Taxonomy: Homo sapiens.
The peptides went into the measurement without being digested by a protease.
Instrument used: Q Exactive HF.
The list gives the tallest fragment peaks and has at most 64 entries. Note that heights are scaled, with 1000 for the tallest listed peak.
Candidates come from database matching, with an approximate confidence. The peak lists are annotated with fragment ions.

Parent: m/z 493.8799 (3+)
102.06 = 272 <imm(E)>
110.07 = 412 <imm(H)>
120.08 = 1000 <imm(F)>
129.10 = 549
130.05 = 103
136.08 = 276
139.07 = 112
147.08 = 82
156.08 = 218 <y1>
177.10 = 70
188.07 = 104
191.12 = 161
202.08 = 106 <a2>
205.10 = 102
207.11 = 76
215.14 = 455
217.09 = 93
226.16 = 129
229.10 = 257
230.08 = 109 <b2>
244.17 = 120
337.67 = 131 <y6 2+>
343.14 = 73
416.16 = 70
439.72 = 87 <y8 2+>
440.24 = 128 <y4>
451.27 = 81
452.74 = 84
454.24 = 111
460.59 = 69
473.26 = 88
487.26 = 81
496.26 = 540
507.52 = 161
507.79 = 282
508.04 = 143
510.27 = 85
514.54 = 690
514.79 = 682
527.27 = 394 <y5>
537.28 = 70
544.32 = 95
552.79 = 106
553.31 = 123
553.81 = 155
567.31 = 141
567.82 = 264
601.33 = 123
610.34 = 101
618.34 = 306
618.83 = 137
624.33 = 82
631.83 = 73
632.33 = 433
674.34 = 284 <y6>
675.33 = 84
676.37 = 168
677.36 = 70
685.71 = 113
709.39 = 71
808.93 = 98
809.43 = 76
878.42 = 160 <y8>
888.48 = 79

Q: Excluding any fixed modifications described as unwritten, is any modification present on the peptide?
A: Nope.

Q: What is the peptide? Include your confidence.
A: NDNEEGFFSARGH
Confidence: near certain, 99%
Other possibilities: -

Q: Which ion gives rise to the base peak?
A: For m/z 120.08, the assignment is imm(F): the immonium ion of phenylalanine.

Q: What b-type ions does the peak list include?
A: b2.